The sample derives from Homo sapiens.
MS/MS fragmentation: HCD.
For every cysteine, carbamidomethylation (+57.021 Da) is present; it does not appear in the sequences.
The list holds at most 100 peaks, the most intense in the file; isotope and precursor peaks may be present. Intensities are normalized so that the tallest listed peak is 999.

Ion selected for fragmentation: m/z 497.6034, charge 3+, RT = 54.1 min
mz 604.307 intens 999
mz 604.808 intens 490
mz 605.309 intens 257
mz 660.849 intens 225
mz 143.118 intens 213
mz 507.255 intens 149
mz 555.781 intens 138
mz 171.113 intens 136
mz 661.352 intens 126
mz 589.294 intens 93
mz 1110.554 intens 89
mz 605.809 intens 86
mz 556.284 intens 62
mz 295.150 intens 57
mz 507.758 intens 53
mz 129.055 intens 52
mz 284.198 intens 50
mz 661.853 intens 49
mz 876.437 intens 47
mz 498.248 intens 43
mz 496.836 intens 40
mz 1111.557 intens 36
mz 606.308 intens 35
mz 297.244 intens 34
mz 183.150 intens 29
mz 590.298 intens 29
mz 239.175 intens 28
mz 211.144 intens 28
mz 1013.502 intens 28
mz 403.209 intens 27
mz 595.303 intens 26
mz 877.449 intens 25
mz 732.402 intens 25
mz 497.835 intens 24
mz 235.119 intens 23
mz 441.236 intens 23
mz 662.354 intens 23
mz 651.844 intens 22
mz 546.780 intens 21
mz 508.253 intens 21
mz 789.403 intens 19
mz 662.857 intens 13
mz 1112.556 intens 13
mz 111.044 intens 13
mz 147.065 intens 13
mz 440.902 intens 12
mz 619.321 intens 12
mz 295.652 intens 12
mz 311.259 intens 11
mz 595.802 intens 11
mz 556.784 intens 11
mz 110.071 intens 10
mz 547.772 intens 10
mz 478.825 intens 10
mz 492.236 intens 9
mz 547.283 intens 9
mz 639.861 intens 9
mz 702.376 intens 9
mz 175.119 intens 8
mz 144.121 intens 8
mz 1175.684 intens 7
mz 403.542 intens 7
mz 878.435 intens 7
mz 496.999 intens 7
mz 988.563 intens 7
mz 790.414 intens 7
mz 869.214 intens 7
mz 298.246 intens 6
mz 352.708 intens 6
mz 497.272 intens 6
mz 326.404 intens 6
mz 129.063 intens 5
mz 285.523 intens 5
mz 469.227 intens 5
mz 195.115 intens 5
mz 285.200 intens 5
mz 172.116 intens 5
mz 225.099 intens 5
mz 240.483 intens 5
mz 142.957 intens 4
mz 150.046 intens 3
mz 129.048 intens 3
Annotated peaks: 175.119 (y1), 492.236 (y3), 589.294 (y4), 295.150 (y4^2), 702.376 (y5), 789.403 (y6), 876.437 (y7), 1013.502 (y8), 507.255 (y8^2), 1110.554 (y9), 555.781 (y9^2), 604.307 (y10^2), 403.209 (y10^3), 660.849 (y11^2), 440.902 (y11^3), 171.113 (b2), 284.198 (b3), 546.780 (y9-18^2), 595.303 (y10-18^2), 651.844 (y11-18^2), 143.118 (a2), 183.150 (internal LP-28), 195.115 (internal PP), 211.144 (internal LP), 225.099 (internal HS), 235.119 (internal PH), 619.321 (internal PPHSSL), 110.071 (imm. H), 144.121 (a2 iso1), 172.116 (b2 iso1), 285.200 (b3 iso1), 295.652 (y4^2 iso1), 403.542 (y10^3 iso1), 507.758 (y8^2 iso1), 547.283 (y9-18^2 iso1), 556.284 (y9^2 iso1), 556.784 (y9^2 iso2), 590.298 (y4 iso1), 595.802 (y10-18^2 iso1), 604.808 (y10^2 iso1), 605.309 (y10^2 iso2), 605.809 (y10^2 iso3), 661.352 (y11^2 iso1), 661.853 (y11^2 iso2), 662.354 (y11^2 iso3), 1111.557 (y9 iso1), 1112.556 (y9 iso2)
Top candidate: GLLPPHSSLPWMR
Reliability: 99%
PTMs: none
Elemental formula: C69H107N19O16S
Calculated mass: 1489.7864 Da
Matched intensity: 88%
Backbone bonds with an ion: 10 of 12
Protein: Ameloblastin (AMBN, Q9NP70)
Location: 78-90
Neutral mass: 1489.788 Da